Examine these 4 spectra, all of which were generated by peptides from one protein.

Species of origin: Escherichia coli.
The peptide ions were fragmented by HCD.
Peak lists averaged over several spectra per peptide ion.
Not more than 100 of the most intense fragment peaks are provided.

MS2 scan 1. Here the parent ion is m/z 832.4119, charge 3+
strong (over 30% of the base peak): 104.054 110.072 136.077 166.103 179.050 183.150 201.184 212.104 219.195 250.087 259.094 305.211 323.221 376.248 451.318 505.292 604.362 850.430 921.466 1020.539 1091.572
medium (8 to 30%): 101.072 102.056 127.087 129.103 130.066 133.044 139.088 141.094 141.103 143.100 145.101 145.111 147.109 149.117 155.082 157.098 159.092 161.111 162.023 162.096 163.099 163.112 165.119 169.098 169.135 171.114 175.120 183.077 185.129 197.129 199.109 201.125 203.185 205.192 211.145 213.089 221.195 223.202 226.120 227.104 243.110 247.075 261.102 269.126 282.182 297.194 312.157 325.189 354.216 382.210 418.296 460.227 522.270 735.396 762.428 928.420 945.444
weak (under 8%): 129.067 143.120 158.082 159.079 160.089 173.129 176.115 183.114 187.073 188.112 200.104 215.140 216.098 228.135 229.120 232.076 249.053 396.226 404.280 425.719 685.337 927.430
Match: [+304.2054]-AEVMDAVAPGGLGGTYAGNPIAC[+57.0215] 99%
Annotated peaks: [(102.06, "E immonium"), (104.05, "M immonium"), (133.04, "C(cam) immonium"), (136.08, "Y immonium"), (179.05, "y1"), (212.10, "internal PGG"), (216.10, "internal GGT"), (226.12, "internal APG"), (228.14, "internal GGL"), (232.08, "y2-H2O"), (243.11, "internal AGN"), (250.09, "y2"), (269.13, "internal GNP"), (282.18, "internal PIA"), (305.21, "whole tag"), (325.19, "internal NPI"), (376.25, "b1"), (382.21, "internal GNPI"), (396.23, "internal NPIA"), (460.23, "y4"), (505.29, "b2"), (604.36, "b3"), (735.40, "b4"), (850.43, "b5"), (921.47, "b6"), (1020.54, "b7"), (1091.57, "b8")]

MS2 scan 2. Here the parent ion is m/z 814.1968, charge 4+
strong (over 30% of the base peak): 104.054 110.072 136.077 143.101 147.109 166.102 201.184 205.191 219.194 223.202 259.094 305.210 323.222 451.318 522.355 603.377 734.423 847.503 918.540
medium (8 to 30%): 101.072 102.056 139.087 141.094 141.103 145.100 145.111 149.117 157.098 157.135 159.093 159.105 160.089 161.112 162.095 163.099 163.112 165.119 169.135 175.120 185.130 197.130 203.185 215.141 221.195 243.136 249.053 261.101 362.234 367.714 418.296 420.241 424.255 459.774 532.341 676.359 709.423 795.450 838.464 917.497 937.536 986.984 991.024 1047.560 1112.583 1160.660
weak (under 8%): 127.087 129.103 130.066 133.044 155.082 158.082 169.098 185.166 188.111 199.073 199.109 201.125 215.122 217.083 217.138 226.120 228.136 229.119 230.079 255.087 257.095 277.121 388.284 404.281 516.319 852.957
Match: [+304.2054]-GLGAMIAIELFEDGDHNK[+304.2054]PDAK[+304.2054] 99%
Annotated peaks: [(102.06, "E immonium"), (104.05, "M immonium"), (110.07, "H immonium"), (305.21, "whole tag"), (362.23, "b1"), (451.32, "y1"), (522.36, "y2"), (532.34, "b3"), (603.38, "b4"), (709.42, "y7^2"), (734.42, "b5"), (795.45, "y9^2"), (847.50, "b6"), (852.96, "y10^2"), (918.54, "b7"), (991.02, "y12^2"), (1047.56, "y13^2"), (1160.66, "b9")]

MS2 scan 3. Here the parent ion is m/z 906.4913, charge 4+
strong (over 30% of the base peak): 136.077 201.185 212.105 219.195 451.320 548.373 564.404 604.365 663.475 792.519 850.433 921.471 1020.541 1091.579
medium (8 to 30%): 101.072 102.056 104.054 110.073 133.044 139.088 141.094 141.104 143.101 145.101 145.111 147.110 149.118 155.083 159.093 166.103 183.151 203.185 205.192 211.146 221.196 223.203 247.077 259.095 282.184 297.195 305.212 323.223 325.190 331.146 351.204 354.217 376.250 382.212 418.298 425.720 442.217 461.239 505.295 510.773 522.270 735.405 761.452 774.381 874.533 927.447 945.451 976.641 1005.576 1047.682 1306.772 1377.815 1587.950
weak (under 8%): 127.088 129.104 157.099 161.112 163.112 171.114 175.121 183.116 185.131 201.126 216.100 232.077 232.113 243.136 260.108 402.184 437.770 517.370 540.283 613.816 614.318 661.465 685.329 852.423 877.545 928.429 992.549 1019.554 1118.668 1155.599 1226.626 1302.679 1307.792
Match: [+304.2054]-AEVMDAVAPGGLGGTYAGNPIAC[+57.0215]VAALEVLK[+304.2054] 99%
Annotated peaks: [(102.06, "E immonium"), (104.05, "M immonium"), (127.09, "internal PG-CO"), (133.04, "C(cam) immonium"), (136.08, "Y immonium"), (155.08, "internal PG"), (171.11, "internal AV"), (183.15, "internal PI-CO"), (185.13, "internal IA"), (211.15, "internal PI"), (212.11, "internal NP"), (216.10, "internal GGT"), (232.08, "internal AC[+57.0215]"), (232.11, "internal C[+57.0215]V-CO"), (243.14, "internal LE"), (247.08, "internal MD"), (260.11, "internal C[+57.0215]V"), (282.18, "internal PIA"), (305.21, "whole tag"), (325.19, "internal NPI"), (331.15, "internal AC[+57.0215]V"), (376.25, "b1"), (382.21, "internal GNPI"), (402.18, "internal AC[+57.0215]VA"), (442.22, "internal PIAC[+57.0215]"), (451.32, "y1"), (505.30, "b2"), (564.40, "y2"), (604.37, "b3"), (663.48, "y3"), (735.41, "b4"), (792.52, "y4"), (850.43, "b5"), (921.47, "b6"), (976.64, "y6"), (992.55, "a7"), (1020.54, "b7"), (1047.68, "y7"), (1091.58, "b8"), (1302.68, "b11"), (1306.77, "y9"), (1307.79, "y9+i"), (1377.82, "y10"), (1587.95, "y12")]

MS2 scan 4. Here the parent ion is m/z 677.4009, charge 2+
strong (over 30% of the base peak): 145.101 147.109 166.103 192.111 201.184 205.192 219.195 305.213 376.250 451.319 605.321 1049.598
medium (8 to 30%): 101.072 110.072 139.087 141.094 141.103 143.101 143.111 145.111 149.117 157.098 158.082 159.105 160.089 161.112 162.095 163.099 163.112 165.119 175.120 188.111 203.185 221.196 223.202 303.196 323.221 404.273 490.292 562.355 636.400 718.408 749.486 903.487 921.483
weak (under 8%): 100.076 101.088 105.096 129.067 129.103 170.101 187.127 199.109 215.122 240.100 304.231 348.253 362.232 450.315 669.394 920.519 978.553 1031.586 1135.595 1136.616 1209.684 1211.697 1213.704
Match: [+304.2054]-ANDLGQK[+304.2054] 99%
Annotated peaks: [(101.07, "Q immonium"), (305.21, "whole tag"), (348.25, "a1"), (376.25, "b1"), (451.32, "y1"), (490.29, "b2"), (562.36, "y2-NH3"), (605.32, "b3"), (636.40, "y3"), (718.41, "b4"), (749.49, "y4"), (903.49, "b6"), (978.55, "y6")]

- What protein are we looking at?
  4-aminobutyrate aminotransferase GabT (gabT, P22256).

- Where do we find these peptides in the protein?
  AEVMDAVAPGGLGGTYAGNPIAC (283-305), AEVMDAVAPGGLGGTYAGNPIACVAALEVLK (283-313), ANDLGQK (324-330), GLGAMIAIELFEDGDHNKPDAK (350-371).

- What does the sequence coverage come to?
  The coverage comes to 60 of 426 residues, or 14%.